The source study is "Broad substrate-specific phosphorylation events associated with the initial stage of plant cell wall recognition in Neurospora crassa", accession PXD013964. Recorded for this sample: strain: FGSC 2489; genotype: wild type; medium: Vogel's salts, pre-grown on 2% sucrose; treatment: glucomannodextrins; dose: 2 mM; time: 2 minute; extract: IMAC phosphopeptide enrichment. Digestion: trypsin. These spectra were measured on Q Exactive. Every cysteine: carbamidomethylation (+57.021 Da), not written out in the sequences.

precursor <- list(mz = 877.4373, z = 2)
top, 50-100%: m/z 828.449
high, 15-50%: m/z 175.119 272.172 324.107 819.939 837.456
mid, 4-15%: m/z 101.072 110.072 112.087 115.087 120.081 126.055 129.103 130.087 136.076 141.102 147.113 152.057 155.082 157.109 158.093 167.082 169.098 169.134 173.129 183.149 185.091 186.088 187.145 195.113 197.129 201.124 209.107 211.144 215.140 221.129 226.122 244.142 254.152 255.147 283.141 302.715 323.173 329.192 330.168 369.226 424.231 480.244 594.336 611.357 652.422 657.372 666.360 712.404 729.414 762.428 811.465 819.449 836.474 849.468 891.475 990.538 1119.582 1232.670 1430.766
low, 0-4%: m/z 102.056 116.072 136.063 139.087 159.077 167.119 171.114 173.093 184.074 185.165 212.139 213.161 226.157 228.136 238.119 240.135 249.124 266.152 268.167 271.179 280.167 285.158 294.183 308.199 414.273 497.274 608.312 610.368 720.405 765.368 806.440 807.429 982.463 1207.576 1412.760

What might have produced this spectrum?
RS(ph)PTLEVAPANYSLR (95%)

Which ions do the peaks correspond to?
102.056 is imm. E; 112.087 is imm. R-NH3; 136.076 is imm. Y; 157.109 is y1-H2O; 158.093 is y1-NH3; 175.119 is y1; 240.135 is int APA; 268.167 is int VAP; 271.179 is y2-NH3; 283.141 is int PAN; 324.107 is b2; 424.231 is b4-H3PO4; 666.360 is b6-H3PO4; 828.449 is prec-H3PO4(2+); 891.475 is y8; 990.538 is y9; 1119.582 is y10; 1232.670 is y11; 1412.760 is y13-H2O; 1430.766 is y13

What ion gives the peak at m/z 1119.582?
The peak at m/z 1119.582 is the ion y10, which here means the last 10 residues (EVAPANYSLR), charge 1+.